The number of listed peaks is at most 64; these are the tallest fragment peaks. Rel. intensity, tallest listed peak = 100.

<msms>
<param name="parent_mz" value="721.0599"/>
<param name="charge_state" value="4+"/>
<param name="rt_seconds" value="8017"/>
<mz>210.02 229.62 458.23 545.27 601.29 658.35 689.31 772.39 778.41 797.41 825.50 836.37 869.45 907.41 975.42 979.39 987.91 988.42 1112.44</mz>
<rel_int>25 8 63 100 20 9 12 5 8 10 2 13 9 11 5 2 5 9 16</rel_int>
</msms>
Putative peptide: KWDMQFAPSIC(+57.02)HGC(+57.02)SSGC(+57.02)NISPGER (90%)
Modifications: carbamidomethylation on C11, carbamidomethylation on C14 and carbamidomethylation on C18 | Calculated mass: 2880.2200 Da | Error: -3.3 ppm | Explained intensity: 73% | Bonds covered: 7 of 24 | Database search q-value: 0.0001 | Protein: NADH-quinone oxidoreductase subunit G (nuoG, Q88FH2) | Residues: 218-242 | Species: Pseudomonas putida | Measured neutral mass: 2880.210 Da | Stretches of unproven order: K1-Q5, P8-C18, P22-R25
Interpreted peaks: 229.62 [y_4²⁺]; 458.23 [y_4]; 545.27 [y_5]; 658.35 [y_6]; 689.31 [b_5]; 772.39 [y_7]; 836.37 [b_6]; 907.41 [b_7]; 979.39 [y_18-NH3²⁺]; 987.91 [y_18²⁺]; 1112.44 [b_19²⁺]

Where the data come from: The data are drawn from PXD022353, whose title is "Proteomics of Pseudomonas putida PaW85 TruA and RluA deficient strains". Species sampled: Pseudomonas putida KT2440. Conditions of this sample: strain: PaW85 (KT2440 isogenic); material: whole cells; genotype: wild type; medium: M9 glucose + casamino acids; time: mid-log phase. Enzymatic digestion was performed using trypsin. Spectra from LTQ Orbitrap XL.